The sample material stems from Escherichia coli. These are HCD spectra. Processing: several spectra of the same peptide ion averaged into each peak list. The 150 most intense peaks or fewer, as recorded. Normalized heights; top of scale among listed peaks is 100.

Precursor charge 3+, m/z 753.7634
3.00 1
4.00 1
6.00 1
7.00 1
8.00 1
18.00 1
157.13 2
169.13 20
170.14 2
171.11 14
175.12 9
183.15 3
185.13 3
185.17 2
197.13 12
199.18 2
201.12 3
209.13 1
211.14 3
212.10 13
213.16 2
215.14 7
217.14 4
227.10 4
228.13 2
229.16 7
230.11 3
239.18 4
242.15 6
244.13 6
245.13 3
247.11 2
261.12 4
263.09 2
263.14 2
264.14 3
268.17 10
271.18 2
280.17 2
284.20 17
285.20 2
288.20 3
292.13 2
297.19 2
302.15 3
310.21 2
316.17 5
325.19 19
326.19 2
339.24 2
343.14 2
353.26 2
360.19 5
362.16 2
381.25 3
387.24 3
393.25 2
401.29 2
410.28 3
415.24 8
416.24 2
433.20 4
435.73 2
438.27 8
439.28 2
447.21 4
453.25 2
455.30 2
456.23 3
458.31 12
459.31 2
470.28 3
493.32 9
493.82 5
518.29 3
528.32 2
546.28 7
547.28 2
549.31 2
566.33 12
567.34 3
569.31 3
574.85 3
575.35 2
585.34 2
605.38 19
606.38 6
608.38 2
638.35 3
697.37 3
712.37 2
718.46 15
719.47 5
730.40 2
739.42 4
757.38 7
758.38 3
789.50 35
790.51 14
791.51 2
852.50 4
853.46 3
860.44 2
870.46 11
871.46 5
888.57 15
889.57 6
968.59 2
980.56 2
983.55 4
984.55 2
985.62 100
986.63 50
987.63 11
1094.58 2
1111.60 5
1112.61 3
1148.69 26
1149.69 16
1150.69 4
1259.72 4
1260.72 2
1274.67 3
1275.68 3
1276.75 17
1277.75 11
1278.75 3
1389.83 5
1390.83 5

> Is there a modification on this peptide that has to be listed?
Negative.

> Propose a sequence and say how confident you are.
VALMMPNLLQYPVALFGILR
Certainty: very strong, 99%

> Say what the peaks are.
157.13  int(AL-CO)
169.13  int(PV-CO)
170.14  int(PV-CO) iso1
171.11  b2
175.12  y1
185.13  int(AL)
197.13  int(PV)
212.10  int(PN)
217.14  int(LM-CO)
228.13  int(NL)
242.15  int(LQ)
245.13  int(LM)
261.12  int(YP)
263.09  int(MM)
264.14  int(QY-CO)
268.17  int(PVA)
271.18  y2-NH3
284.20  b3
285.20  b3 iso1
288.20  y2
292.13  int(QY)
316.17  int(ALM)
325.19  int(PNL)
326.19  int(PNL) iso1
343.14  int(MPN)
360.19  int(YPV)
381.25  int(PVAL)
387.24  a4
401.29  y3
415.24  b4
416.24  b4 iso1
438.27  int(PNLL)
439.28  int(PNLL) iso1
447.21  int(ALMM)
456.23  int(MPNL)
458.31  y4
459.31  y4 iso1
493.32  y9²⁺
493.82  y9²⁺ iso1
518.29  a5
528.32  int(PVALF)
546.28  b5
547.28  b5 iso1
566.33  y10-NH3²⁺
574.85  y10²⁺
575.35  y10²⁺ iso1
585.34  int(PVALFG)
605.38  y5
606.38  y5 iso1
718.46  y6
719.47  y6 iso1
757.38  b7
758.38  b7 iso1
789.50  y7
790.51  y7 iso1
791.51  y7 iso2
870.46  b8
871.46  b8 iso1
888.57  y8
889.57  y8 iso1
968.59  y9-NH3
983.55  b9
984.55  b9 iso1
985.62  y9
986.63  y9 iso1
987.63  y9 iso2
1094.58  b10-NH3
1111.60  b10
1112.61  b10 iso1
1148.69  y10
1149.69  y10 iso1
1150.69  y10 iso2
1259.72  y11-NH3
1260.72  y11-NH3 iso1
1274.67  b11
1275.68  b11 iso1
1276.75  y11
1277.75  y11 iso1
1278.75  y11 iso2
1389.83  y12
1390.83  y12 iso1

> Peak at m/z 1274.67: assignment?
Peak at m/z 1274.67, assigned b11: the first 11 residues (VALMMPNLLQY), charge 1+.

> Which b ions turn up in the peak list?
b2, b3, b4, b5, b7, b8, b9, b10 and b11.

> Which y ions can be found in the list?
y1, y2, y3, y4, y5, y6, y7, y8, y9, y10, y11 and y12.